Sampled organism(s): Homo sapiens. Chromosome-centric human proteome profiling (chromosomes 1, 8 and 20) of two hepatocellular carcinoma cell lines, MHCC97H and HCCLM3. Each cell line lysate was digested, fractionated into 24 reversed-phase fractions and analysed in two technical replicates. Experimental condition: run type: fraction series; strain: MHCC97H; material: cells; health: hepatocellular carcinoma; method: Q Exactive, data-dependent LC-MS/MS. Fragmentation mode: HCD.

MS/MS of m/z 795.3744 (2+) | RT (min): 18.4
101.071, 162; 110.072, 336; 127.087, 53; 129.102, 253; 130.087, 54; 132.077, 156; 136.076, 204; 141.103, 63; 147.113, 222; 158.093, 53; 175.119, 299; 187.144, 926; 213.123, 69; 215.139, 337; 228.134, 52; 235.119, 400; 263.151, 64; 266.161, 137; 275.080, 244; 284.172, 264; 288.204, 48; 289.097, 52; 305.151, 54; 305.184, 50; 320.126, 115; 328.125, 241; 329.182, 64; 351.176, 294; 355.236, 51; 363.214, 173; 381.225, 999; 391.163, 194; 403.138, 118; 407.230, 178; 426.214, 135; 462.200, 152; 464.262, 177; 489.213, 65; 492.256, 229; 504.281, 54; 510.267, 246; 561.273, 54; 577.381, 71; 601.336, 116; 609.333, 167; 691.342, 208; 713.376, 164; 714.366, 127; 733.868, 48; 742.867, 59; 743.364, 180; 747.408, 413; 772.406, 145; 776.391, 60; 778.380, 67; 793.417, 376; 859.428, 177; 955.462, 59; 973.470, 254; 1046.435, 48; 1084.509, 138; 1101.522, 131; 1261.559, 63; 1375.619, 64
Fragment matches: imm. Q at 101.071; imm. H at 110.072; y1-H2O+ at 129.102; y1-NH3+ at 130.087; imm. Y at 136.076; y1+ at 147.113; a2+ at 187.144; b2+ at 215.139; LN internal at 228.134; PH internal at 235.119; y2-H2O+ at 266.161; NC[Carbamidomethyl] internal at 275.080; y2+ at 284.172; C[Carbamidomethyl]Q internal at 289.097; b3+ at 329.182; y3-H2O+ at 363.214; y3+ at 381.225; NC[Carbamidomethyl]Q internal at 403.138; b4+ at 489.213; y4-H2O+ at 492.256; y4+ at 510.267; y5+ at 609.333; y6+ at 772.406; y7+ at 859.428; y8-H2O+ at 955.462; y8+ at 973.470; y9-NH3+ at 1084.509; y9+ at 1101.522; y10+ at 1261.559; y11+ at 1375.619
Call: TLNC[Carbamidomethyl]QNSYVEPHK [0.99]
Mass error: +2.4 ppm | Intensity explained: 60% | Backbone bonds with an ion: 11 of 12 | Protein's organism: Homo sapiens | Measured neutral mass: 1588.734 Da | Residues whose order the peaks leave open: T1-L2